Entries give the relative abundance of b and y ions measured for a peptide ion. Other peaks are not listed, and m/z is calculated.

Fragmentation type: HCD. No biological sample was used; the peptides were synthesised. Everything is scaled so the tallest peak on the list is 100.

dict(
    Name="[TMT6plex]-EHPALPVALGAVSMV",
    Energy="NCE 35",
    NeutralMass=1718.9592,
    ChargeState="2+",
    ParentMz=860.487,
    mzs=np.array([249.127,336.159,359.213,487.287,496.272,522.806,579.348,593.324,607.858,643.377,664.362,692.911,736.427,777.446,874.498,973.567,1044.604,1157.688,1214.709,1285.747]),
    intensities=np.array([6,2,6,62,31,100,28,2,74,17,24,2,2,81,2,8,12,3,4,5]),
    annotation=["y2","y3","b1","b7++","b2","b8++","b9++","b3","b10++","b11++","b4","b12++","b13++","b5","b6","b7","b8","b9","b10","b11"]
)

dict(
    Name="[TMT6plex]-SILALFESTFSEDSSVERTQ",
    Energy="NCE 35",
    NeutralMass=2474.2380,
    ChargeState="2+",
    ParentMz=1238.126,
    mzs=np.array([317.202,430.286,543.370,614.407,727.492,806.400,874.560,1003.603,1023.487,1080.029,1090.635,1165.092,1385.618,1472.650,1601.693,1748.761,1861.845,1932.882]),
    intensities=np.array([57,68,82,100,64,6,30,26,4,2,10,4,8,20,13,16,6,7]),
    annotation=["b1","b2","b3","b4","b5","y7","b6","b7","y18++","y19++","b8","b19++","y12","y13","y14","y15","y16","y17"]
)

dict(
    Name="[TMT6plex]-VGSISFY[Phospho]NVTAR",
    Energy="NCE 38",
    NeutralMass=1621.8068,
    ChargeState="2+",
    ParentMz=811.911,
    mzs=np.array([175.119,246.156,329.239,347.204,386.260,446.272,473.292,560.315,586.376,673.408,820.477,950.413,1037.445,1063.506,1150.529,1177.549,1237.561,1276.618,1294.583,1377.665]),
    intensities=np.array([100,29,65,24,25,9,47,6,37,31,28,7,25,9,13,16,7,12,28,2]),
    annotation=["y1","y2","b1","y3","b2","y4","b3","y5","b4","b5","b6","y7","y8","b7","y9","b8","y10","b9","y11","b10"]
)

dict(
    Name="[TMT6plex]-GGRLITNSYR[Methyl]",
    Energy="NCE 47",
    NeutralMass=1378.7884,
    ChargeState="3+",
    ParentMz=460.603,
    mzs=np.array([189.135,250.661,287.192,307.203,344.213,352.198,363.745,414.269,439.230,471.290,500.314,514.806,553.273,654.321,767.405,880.489]),
    intensities=np.array([100,38,13,5,25,12,4,7,17,13,3,2,17,33,13,6]),
    annotation=["y1","b3++","b1","b4++","b2","y2","b5++","b6++","y3","b7++","b3","b8++","y4","y5","y6","y7"]
)

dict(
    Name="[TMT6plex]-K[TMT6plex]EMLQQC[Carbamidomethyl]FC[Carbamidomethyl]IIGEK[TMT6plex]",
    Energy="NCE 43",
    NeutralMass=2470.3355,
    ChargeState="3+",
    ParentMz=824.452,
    mzs=np.array([294.218,358.739,376.276,424.259,480.801,505.318,544.831,562.340,587.428,608.860,675.424,688.875,716.471,762.409,788.508,847.511,948.539,960.595,1088.654,1216.712]),
    intensities=np.array([4,68,86,54,32,17,51,100,20,40,54,15,26,6,12,22,7,14,11,4]),
    annotation=["b1++","b2++","y1","b3++","b4++","y2","b5++","y3","b1","b6++","y4","b7++","b2","b8++","y5","b3","y6","b4","b5","b6"]
)

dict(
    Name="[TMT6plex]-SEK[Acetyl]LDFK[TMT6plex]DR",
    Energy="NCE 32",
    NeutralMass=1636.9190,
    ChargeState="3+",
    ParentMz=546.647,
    mzs=np.array([175.119,290.146,308.679,317.202,397.740,446.245,455.253,596.848,616.350,661.369,674.897,729.434,732.411,844.461]),
    intensities=np.array([37,1,4,2,100,6,3,7,8,2,5,2,39,23]),
    annotation=["y1","y2","b3++","b1","y4++","b2","y5++","y7++","b3","y8++","b7++","b4","b8++","b5"]
)

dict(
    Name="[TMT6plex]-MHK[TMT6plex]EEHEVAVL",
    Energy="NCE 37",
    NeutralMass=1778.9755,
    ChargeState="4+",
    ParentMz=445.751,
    mzs=np.array([132.102,231.170,328.862,361.211,371.876,417.562,428.267,460.576,492.789,493.599,498.270,517.278,557.310,625.839,690.361,739.895,775.414]),
    intensities=np.array([26,3,2,2,9,64,5,100,21,18,1,8,71,38,25,5,2]),
    annotation=["y1","y2","b4+++","b1","b5+++","b6+++","b3++","b7+++","b4++","b8+++","b2","b9+++","b5++","b6++","b7++","b8++","b9++"]
)

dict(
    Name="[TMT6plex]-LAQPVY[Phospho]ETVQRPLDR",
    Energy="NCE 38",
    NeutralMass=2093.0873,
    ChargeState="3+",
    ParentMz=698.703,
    mzs=np.array([175.119,250.645,290.146,328.696,343.254,392.725,403.230,414.291,442.259,492.783,500.283,542.350,557.304,656.384,678.819,738.471,776.880,784.442,797.913,876.427,902.982,960.495,981.501,1110.543,1113.601,1211.591,1310.660,1356.631,1438.718,1552.752]),
    intensities=np.array([100,2,6,8,31,15,1,36,11,25,40,95,7,2,4,19,27,2,5,8,2,21,3,4,1,2,1,1,1,3]),
    annotation=["y1","y4++","y2","y5++","b1","y6++","y3","b2","y7++","y8++","y4","b3","y9++","y5","y10++","b5","y12++","y6","b11++","y14++","b13++","b14++","b6","b7","y9","b8","b9","y10","b10","y12"]
)

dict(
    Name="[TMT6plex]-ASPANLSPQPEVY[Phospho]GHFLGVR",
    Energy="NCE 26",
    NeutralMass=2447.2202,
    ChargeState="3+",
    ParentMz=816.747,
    mzs=np.array([175.119,301.207,331.209,364.714,388.239,444.293,514.739,556.329,564.273,591.361,670.372,677.321,728.420,783.456,785.442,789.877,833.393,870.488,889.935,929.440,1028.471,1059.517,1095.600,1127.540,1137.562,1321.695,1353.635,1578.746]),
    intensities=np.array([4,2,5,1,4,3,2,4,5,5,27,100,2,21,8,77,10,90,2,2,8,2,26,5,2,1,40,9]),
    annotation=["y1","b1","y3","y6++","b2","y4","y8++","b4","y9++","y5","b5","y11++","y6","b6","y7","y13++","y14++","b7","y15++","b15++","y8","b17++","b9","y9","b19++","b11","y11","y13"]
)